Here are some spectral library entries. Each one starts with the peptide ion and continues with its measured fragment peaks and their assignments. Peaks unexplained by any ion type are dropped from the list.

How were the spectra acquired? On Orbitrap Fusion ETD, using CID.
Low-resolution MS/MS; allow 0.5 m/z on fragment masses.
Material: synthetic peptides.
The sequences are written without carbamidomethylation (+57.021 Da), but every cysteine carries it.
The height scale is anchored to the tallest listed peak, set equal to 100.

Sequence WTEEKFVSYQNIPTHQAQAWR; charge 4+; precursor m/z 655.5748
BEGIN PEAKS
547.94  100 (y9^2+)
778.44  55 (y19^3+)
850.64  32 (y14^2+)
811.95  32 (b13^2+ or y20^3+)
725.60  26 (y12^2+)
763.51  18 (b12^2+)
604.45  15 (y10^2+)
807.01  14 (y13^2+)
538.46  13 (y13^3+)
735.20  11 (y18^3+)
567.43  9 (y14^3+)
903.39  8 (b7-NH3)
661.52  7 (y11^2+)
706.88  7 (b11^2+)
804.40  6 (b6-NH3)
920.45  6 (b7)
631.30  5 (y5)
END PEAKS
Estimated confidence: 99%

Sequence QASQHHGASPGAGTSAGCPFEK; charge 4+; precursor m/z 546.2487
BEGIN PEAKS
476.77  100 (b16-H2O^3+)
737.33  46 (y6)
453.06  39 (b9^2+ or b15-H2O^3+)
738.36  21 (y6 isotope)
644.45  13 (b14^2+)
808.35  12 (y7)
687.97  11 (b15^2+)
680.33  11 (y5)
520.32  10 (y4)
809.34  6 (y7 isotope)
681.33  4 (y5 isotope)
521.35  4 (y4 isotope)
END PEAKS
Estimated confidence: 99%